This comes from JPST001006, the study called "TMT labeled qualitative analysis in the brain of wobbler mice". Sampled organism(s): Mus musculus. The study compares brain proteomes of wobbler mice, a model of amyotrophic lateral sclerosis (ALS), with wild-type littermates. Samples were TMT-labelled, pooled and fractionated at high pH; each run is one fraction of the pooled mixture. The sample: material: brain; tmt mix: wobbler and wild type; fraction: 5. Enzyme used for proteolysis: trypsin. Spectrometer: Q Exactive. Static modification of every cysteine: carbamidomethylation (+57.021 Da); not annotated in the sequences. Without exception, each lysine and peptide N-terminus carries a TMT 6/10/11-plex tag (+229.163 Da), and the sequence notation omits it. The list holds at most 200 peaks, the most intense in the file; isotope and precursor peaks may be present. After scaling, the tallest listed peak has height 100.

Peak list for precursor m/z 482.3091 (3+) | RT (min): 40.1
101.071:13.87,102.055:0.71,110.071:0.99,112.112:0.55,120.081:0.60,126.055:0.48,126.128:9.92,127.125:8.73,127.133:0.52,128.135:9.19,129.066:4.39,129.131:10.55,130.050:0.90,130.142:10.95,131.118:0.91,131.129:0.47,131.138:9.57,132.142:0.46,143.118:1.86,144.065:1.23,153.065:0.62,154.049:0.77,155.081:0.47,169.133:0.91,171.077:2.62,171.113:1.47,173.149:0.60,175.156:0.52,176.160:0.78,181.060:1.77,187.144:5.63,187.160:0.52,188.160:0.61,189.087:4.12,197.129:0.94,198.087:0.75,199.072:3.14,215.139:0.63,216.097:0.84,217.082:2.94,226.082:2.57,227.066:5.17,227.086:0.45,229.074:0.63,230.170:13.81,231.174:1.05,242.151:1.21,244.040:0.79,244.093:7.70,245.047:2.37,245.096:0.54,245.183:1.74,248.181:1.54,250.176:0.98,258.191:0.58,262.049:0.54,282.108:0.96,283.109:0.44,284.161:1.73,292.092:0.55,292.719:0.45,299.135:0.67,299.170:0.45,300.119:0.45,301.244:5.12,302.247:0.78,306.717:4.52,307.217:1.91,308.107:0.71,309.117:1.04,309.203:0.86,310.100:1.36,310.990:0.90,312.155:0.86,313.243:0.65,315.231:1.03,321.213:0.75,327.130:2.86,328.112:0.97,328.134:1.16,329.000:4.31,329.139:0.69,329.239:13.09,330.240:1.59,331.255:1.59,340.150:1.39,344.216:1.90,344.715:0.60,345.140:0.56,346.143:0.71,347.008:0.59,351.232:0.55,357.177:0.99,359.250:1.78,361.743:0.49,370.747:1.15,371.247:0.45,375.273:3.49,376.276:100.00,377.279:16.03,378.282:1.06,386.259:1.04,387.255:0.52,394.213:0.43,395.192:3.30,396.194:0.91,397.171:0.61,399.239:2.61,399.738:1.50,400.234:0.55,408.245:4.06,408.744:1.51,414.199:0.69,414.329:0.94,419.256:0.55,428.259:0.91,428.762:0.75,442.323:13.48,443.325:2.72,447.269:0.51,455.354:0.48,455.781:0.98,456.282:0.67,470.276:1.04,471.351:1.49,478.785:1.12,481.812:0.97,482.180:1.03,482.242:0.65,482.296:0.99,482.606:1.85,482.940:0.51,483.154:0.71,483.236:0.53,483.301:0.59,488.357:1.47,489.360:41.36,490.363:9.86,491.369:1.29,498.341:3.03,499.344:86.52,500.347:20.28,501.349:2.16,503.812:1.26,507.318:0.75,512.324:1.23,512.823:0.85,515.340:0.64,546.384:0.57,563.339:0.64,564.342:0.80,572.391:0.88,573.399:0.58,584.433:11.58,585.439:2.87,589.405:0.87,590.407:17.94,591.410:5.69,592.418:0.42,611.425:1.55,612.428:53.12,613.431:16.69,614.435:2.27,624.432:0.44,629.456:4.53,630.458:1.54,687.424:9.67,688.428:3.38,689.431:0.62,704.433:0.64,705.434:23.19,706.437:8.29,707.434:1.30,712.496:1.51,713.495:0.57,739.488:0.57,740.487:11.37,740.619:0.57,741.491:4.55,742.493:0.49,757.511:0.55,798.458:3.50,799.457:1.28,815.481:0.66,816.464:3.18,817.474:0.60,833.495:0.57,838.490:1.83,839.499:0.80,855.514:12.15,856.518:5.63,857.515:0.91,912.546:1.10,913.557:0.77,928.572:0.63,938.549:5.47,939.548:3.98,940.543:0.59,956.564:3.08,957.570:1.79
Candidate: VLGLQDTIK
Probability correct: 99%
Calculated monoisotopic mass: 1443.9067 Da
Error: -0.8 ppm
Explained intensity: 84%
Cleavages seen: 8 of 8
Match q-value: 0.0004
Protein: Paralemmin-1 (Palm, Q9Z0P4)
Taxon: Mus musculus
Fragment assignments:
| m/z | ion |
|---|---|
| 376.276 | y1 |
| 499.344 | b3 |
| 612.428 | b4 |
| 489.360 | y2 |
| 705.434 | y4 |
| 500.347 | b3 iso1 |
| 590.407 | y3 |
| 613.431 | b4 iso1 |
| 377.279 | y1 iso1 |
| 101.071 | Q immonium |
| 230.170 | intact tag |
| 442.323 | b2 |
| 329.239 | b1 |
| 855.514 | b6 |
| 584.433 | a4 |
| 740.487 | b5 |
| 130.142 | tag reporter |
| 129.131 | tag reporter |
| 126.128 | tag reporter |
| 490.363 | y2 iso1 |
| 687.424 | y4-H2O |
| 131.138 | tag reporter |
| 128.135 | tag reporter |
| 127.125 | tag reporter |
| 706.437 | y4 iso1 |
| 244.093 | int. QD |
| 591.410 | y3 iso1 |
| 187.144 | int. TI-CO |
| 856.518 | b6 iso1 |
| 938.549 | b7-H2O |
| 301.244 | a1 |
| 741.491 | b5 iso1 |
| 189.087 | int. DT-CO |
| 408.245 | y5-H2O++ |
| 939.548 | b7-H2O iso1 |
| 688.428 | y4-H2O iso1 |
| 816.464 | y5-NH3 |
| 199.072 | int. DT-H2O |
| 956.564 | b7 |
| 217.082 | int. DT |
| 585.439 | a4 iso1 |
| 327.130 | int. QDT-H2O |
| 443.325 | b2 iso1 |
| 614.435 | b4 iso2 |
| 501.349 | b3 iso2 |
| 344.216 | y4-H2O++ |
| 143.118 | int. LG-CO |
| 838.490 | b6-NH3 |
| 957.570 | b7 iso1 |
| 359.250 | y1-NH3 |
| 245.183 | y2++ |
| 330.240 | b1 iso1 |
| 408.744 | y5-H2O++ iso1 |
| 712.496 | a5 |
| 471.351 | a3 |
| 171.113 | int. LG |
| 707.434 | y4 iso2 |
| 491.369 | y2 iso2 |
| 242.151 | int. LQ |
| 328.134 | int. QDT-H2O iso1 |
| 378.282 | y1 iso2 |
| 231.174 | intact tag iso1 |
| 357.177 | int. LQD |
| 414.329 | a2 |
| 197.129 | int. TI-H2O |
| 857.515 | b6 iso2 |
| 216.097 | int. QD-CO |
| 839.499 | b6-NH3 iso1 |
| 302.247 | a1 iso1 |
| 414.199 | int. GLQD |
| 815.481 | y5-H2O |
| 928.572 | y6-H2O |
| 215.139 | int. TI |
| 689.431 | y4-H2O iso2 |
| 817.474 | y5-NH3 iso1 |
| 344.715 | y4-H2O++ iso1 |
| 940.543 | b7-H2O iso2 |
| 713.495 | a5 iso1 |
| 833.495 | y5 |
| 345.140 | int. QDT |
| 245.096 | int. QD iso1 |
| 127.133 | tag reporter |
| 742.493 | b5 iso2 |
| 132.142 | tag reporter iso1 |
| 299.170 | int. GLQ |
| 592.418 | y3 iso2 |